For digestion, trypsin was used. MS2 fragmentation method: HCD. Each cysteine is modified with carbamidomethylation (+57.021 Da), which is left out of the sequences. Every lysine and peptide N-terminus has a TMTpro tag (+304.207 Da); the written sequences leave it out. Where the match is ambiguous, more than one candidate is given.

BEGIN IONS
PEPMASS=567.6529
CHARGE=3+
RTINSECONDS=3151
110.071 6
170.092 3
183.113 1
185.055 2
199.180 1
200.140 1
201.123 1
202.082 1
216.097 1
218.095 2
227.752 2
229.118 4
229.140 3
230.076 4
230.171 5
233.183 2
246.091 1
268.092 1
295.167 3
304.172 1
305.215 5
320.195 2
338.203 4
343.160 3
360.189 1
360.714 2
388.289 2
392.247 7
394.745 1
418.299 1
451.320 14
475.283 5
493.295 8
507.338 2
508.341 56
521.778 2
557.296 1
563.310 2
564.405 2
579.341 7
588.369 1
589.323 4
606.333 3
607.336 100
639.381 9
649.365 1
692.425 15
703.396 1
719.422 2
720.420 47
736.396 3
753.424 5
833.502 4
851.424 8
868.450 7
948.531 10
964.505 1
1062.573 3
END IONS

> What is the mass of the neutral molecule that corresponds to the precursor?
1699.937 Da, found by subtracting 1.00728 from the m/z and multiplying the difference by 3.

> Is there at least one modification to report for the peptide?
No, nothing to report.

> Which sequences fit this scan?
STNILDNMGK
Est. probability: 0.99

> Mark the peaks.
201.123 LD-CO internal | 202.082 DN-CO internal | 216.097 TN internal | 218.095 NM-CO internal | 229.118 LD internal | 230.076 DN internal | 246.091 NM internal | 305.215 intact tag | 320.195 y3++ | 343.160 LDN internal | 392.247 b1+ | 451.320 y1+ | 475.283 b2-H2O+ | 493.295 b2+ | 508.341 y2+ | 579.341 a3+ | 589.323 b3-H2O+ | 607.336 b3+ | 639.381 y3+ | 692.425 a4+ | 703.396 b4-NH3+ | 720.420 b4+ | 736.396 y4-NH3+ | 753.424 y4+ | 833.502 b5+ | 851.424 y5-NH3+ | 868.450 y5+ | 948.531 b6+ | 964.505 y6-NH3+ | 1062.573 b7+

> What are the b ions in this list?
b1, b2, b3, b4, b5, b6 and b7.

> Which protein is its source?
WD repeat and HMG-box DNA-binding protein 1 (WDHD1, O75717), residues 932 to 941.

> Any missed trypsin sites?
Count: 0.

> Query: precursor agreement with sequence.
Taking 567.6547 as the calculated m/z, the error equals -3.2 ppm.